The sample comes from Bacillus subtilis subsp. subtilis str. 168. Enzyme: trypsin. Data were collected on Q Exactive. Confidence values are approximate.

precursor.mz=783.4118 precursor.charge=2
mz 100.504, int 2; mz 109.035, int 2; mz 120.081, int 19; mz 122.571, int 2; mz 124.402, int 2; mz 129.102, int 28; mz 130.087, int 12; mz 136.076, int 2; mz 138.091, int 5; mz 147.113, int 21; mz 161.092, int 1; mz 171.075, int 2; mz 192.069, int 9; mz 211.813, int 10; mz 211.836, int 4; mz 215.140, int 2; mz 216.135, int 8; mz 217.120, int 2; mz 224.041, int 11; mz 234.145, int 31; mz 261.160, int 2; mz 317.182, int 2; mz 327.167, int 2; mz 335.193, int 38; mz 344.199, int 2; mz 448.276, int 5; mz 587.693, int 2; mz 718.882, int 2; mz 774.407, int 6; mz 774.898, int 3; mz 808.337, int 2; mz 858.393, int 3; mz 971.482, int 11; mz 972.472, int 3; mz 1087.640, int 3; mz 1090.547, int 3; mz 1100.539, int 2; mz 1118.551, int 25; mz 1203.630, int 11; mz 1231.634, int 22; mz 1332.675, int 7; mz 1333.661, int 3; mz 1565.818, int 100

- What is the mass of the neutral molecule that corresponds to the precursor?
  Result 1564.809 Da; calc: (m/z − 1.00728) × 2.

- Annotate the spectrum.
  120.081 -> imm F, 129.102 -> y1-H2O+, 130.087 -> y1-NH3+, 147.113 -> y1+, 215.140 -> int. IT, 216.135 -> y2-H2O+, 217.120 -> y2-NH3+, 234.145 -> y2+, 261.160 -> int. LF, 317.182 -> y3-H2O+, 335.193 -> y3+, 448.276 -> y4+, 718.882 -> y13++, 774.407 -> precursor-H2O++, 774.898 -> precursor-NH3++, 858.393 -> b8+, 971.482 -> b9+, 1090.547 -> a10+, 1100.539 -> b10-H2O+, 1118.551 -> b10+, 1231.634 -> b11+, 1332.675 -> b12+, 1565.818 -> precursor+

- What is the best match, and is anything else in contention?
  ESGVAREELFITSK 99%

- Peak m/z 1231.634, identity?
  m/z 1231.634, ion b11+, the first 11 residues (ESGVAREELFI), charge 1+.

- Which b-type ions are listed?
  b8, b9, b10, b11 and b12.

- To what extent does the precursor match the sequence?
  Theoretical m/z = 783.4121, thus error = -0.4 ppm.

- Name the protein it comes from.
  Glyoxal reductase (yvgN, O32210), residues 66 to 79.